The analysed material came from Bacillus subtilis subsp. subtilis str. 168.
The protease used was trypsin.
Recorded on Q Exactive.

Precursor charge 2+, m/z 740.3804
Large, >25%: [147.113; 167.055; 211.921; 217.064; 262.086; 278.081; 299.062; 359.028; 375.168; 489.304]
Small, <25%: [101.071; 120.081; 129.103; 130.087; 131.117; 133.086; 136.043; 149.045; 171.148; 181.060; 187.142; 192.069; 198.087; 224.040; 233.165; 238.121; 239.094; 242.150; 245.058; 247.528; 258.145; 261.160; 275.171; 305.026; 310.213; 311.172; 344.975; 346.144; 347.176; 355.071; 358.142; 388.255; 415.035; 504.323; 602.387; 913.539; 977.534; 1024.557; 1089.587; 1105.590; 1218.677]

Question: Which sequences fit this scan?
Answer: M(+15.99)NIQDM(+15.99)ILTLQK 99%

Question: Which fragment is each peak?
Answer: b2 262.086, b3 375.168, y4 489.304, y1 147.113, y2-NH3 258.145, y3 388.255, y2 275.171, y5 602.387, b2-NH3 245.058, y1-NH3 130.087, y9 1105.590, y8 977.534, b2-CH4SO 198.087, b3-CH4SO 311.172, y1-H2O 129.103, imm Q 101.071, y8-CH4SO 913.539, y10 1218.677, a3 347.176, b3-NH3 358.142

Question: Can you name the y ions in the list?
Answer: y1, y2, y3, y4, y5, y8, y9 and y10.

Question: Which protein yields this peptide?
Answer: Glycine--tRNA ligase alpha subunit (glyQ, P54380), residues 1 to 12.

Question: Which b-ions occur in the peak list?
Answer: b2 and b3.